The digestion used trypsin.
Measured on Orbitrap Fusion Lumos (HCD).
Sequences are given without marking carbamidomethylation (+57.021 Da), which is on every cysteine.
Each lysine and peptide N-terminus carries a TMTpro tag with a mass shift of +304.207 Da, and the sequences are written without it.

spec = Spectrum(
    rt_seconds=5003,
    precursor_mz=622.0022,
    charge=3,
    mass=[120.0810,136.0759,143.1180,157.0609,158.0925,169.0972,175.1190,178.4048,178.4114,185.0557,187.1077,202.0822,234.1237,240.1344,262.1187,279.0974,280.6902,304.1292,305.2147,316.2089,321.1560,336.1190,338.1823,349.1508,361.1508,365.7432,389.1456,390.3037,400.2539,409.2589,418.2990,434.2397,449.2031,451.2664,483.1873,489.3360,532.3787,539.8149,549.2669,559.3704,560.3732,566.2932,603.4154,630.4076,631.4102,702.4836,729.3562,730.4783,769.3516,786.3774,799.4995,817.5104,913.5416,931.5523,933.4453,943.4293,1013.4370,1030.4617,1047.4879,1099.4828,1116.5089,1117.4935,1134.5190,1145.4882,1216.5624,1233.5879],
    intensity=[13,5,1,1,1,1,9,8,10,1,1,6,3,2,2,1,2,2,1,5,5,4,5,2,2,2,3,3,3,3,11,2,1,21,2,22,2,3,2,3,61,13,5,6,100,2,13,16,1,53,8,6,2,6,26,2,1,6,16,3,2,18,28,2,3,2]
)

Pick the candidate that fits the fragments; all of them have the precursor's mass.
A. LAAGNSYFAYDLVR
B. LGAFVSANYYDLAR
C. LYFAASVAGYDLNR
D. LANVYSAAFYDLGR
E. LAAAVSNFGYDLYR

Choose E, LAAAVSNFGYDLYR. How many b and y ions match? 4 for A, 2 for B, 2 for C, 3 for D and 17 for E.

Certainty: 99%
Interpreted peaks:
120.0810 → immonium F
136.0759 → immonium Y
158.0925 → y1-NH3+
169.0972 → internal-VS-H2O
175.1190 → y1+
187.1077 → internal-VS
202.0822 → internal-SN
234.1237 → internal-NF-CO
262.1187 → internal-NF
279.0974 → internal-YD
305.2147 → cleaved tag
321.1560 → y2-NH3+
336.1190 → internal-GYD
338.1823 → y2+
349.1508 → internal-SNF
390.3037 → a1+
418.2990 → b1+
434.2397 → y3-NH3+
449.2031 → internal-GYDL
451.2664 → y3+
483.1873 → internal-FGYD
489.3360 → b2+
532.3787 → a3+
549.2669 → y4-NH3+
560.3732 → b3+
566.2932 → y4+
603.4154 → a4+
631.4102 → b4+
702.4836 → a5+
729.3562 → y5+
730.4783 → b5+
769.3516 → y6-NH3+
786.3774 → y6+
799.4995 → b6-H2O+
817.5104 → b6+
913.5416 → b7-H2O+
931.5523 → b7+
933.4453 → y7+
1030.4617 → y8-NH3+
1047.4879 → y8+
1116.5089 → y9-H2O+
1117.4935 → y9-NH3+
1134.5190 → y9+
1216.5624 → y10-NH3+
1233.5879 → y10+